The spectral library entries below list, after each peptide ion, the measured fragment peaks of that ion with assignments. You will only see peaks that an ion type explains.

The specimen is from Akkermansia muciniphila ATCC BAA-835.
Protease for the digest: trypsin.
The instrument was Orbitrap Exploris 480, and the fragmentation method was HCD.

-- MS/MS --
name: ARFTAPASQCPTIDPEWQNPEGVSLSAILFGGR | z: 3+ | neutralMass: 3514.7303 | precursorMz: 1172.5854
m/z (Th)|INTENSITY|ion
120.081|154|imm F
159.091|264|imm W
175.119|155|y1
289.163|233|y3
427.218|221|int. PTID
436.229|317|y4
476.260|336|b4
541.237|175|int. PEWQ
549.312|311|y5
644.350|162|b6
655.279|195|int. PEWQN
662.397|150|y6
701.886|255|y14 2+
702.386|343|y14 2+ 13C
733.431|133|y7
820.470|258|y8
933.548|128|y9
1005.494|121|a10
1020.585|729|y10
1033.492|464|b10
1176.667|293|y12
1231.608|141|b12
1344.676|269|b13
1345.691|299|b13 13C
1402.773|807|y14
1403.766|1000|y14 13C
1459.700|500|b14
1460.701|609|b14 13C
Probability: 99%